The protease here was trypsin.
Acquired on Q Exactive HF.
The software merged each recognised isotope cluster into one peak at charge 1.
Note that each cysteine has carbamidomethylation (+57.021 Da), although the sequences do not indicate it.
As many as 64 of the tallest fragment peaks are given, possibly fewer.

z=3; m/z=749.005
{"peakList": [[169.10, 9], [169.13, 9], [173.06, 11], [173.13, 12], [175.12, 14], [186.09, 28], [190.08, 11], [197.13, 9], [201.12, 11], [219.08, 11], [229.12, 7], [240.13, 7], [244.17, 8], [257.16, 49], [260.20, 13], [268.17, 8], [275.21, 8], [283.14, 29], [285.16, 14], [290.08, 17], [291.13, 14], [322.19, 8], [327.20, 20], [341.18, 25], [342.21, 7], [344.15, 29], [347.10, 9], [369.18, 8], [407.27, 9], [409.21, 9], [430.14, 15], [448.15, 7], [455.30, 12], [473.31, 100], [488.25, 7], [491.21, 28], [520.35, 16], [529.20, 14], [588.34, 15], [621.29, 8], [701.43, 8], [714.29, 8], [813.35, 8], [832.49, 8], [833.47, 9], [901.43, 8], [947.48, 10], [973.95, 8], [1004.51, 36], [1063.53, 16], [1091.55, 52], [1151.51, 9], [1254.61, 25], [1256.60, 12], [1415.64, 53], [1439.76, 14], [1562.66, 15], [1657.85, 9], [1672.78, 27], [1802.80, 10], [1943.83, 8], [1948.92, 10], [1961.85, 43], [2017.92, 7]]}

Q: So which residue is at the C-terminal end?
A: That is lysine (K).

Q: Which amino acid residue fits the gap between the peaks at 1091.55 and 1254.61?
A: The difference is 163.06, which corresponds to tyrosine (Y), residue mass 163.06.

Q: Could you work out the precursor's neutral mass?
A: 2243.993 Da; that is (m/z − 1.00728) times 3.

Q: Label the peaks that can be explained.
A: 275.21 is y2+, 473.31 is y4+, 588.34 is y5+, 1004.51 is y9+, 1091.55 is y10+, 1254.61 is y11+, 186.09 is b3+, 285.16 is b4+, 455.30 is y4-H2O+, 342.21 is y6-H2O++, 1943.83 is y17-NH3+, 714.29 is b8-H2O+, 813.35 is b9-H2O+, 257.16 is a4+, 327.20 is int(PTK), 347.10 is int(CEG), 448.15 is int(CEGT)

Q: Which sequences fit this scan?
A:
1. AGGVCEGTVCYSGDMLN[Deamidated]PTKK: 0.99

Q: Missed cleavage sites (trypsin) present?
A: Missed cleavages: 1; C-terminal to K20.

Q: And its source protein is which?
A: Pyruvate carboxylase (SMACR_05967, A0A8S8ZUM7), residues 669 to 689.

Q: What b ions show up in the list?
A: b3 and b4.

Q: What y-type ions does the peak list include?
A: y2, y4, y5, y9, y10 and y11.